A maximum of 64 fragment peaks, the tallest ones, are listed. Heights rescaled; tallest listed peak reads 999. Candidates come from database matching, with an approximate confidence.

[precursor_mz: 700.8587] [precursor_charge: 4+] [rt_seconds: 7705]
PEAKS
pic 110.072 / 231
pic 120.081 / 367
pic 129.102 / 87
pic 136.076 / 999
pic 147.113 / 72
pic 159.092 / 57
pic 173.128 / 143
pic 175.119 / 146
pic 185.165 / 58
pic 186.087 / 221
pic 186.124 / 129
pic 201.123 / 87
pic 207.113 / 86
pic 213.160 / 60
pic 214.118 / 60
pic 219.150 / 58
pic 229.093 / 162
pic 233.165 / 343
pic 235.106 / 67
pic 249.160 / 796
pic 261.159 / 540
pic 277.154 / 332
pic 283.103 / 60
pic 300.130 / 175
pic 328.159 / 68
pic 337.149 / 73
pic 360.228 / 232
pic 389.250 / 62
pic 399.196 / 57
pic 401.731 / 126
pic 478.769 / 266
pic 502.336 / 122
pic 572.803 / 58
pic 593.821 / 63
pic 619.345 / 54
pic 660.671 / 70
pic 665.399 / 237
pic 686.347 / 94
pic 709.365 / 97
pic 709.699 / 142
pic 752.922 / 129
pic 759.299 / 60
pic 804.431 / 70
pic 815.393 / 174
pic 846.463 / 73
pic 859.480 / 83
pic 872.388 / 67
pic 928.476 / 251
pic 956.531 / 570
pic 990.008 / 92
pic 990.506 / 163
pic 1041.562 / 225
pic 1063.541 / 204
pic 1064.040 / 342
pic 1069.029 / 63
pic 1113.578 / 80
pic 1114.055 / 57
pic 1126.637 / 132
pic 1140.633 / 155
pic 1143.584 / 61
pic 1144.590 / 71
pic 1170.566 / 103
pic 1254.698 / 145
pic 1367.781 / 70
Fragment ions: y(1) +R at 175.119; y(3) +TI at 389.250; y(4) +L at 502.336; y(5) +Y at 665.399; y(6)²⁺ +H at 401.731; y(7) +G at 859.480; y(8) +P at 956.531; y(8)²⁺ at 478.769; y(10) +GL at 1126.637; y(11) +Q at 1254.698; y(12) +I at 1367.781; y(13)²⁺ +H at 752.922; y(16)²⁺ +C[+57.0215]QW at 990.008; y(17)²⁺ +F at 1063.541; y(17)³⁺ at 709.365; b(2) +LY at 277.154; y(3)-H2O²⁺ at 186.124; a(2) at 249.160; int AN at 186.087; int YA-CO at 207.113; int NV at 214.118; int NN at 229.093; int YA at 235.106; int ANN at 300.130; int ANNV at 399.196; Imm-H at 110.072; Imm-F at 120.081; Imm-Y at 136.076; Imm-W at 159.092; y(17)³⁺ iso1 at 709.699; y(16)²⁺ iso1 at 990.506; y(17)²⁺ iso1 at 1064.040
Candidates, best first:
1) LYANNVFC[+57.0215]QWHIQGLPGHYLTIR 99%
Mods: carbamidomethylation on C8; Elemental formula: C130H190N36O32S; Calculated mass: 2799.4068 Da; Precursor error: -0.4 ppm; Backbone bonds with an ion: 14 of 22; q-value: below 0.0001; From protein: Cubilin (Cubn, Q9JLB4); Order not shown by the fragments: L1-Y2, A3-V6, C8-W10, G14-L15, T21-I22
Probable co-eluting peptide: LFVLLEYNYVK, charge 2, m/z 700.90; its peaks: y(1) at 147.113; b(2) at 261.159; b(3) at 360.228; y(5) at 686.347; y(6) at 815.393; y(7) at 928.476; y(8) at 1041.562; y(9) at 1140.633

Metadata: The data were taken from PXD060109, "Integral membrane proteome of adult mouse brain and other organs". The biological source of the sample is Mus musculus. Membrane preparations extracted with 100 mM Na2CO3 pH 11, pellets solubilized in ComplexioLyte91, short SDS-PAGE, in-gel tryptic digestion; nanoLC C18 reversed-phase, LTQ Orbitrap XL (also Q Exactive HF-X), label-free quantification. The sample: genotype: wild type; material: kidney; extract: integral membrane fraction (carbonate-extracted); time: adult. Digestion was done with trypsin.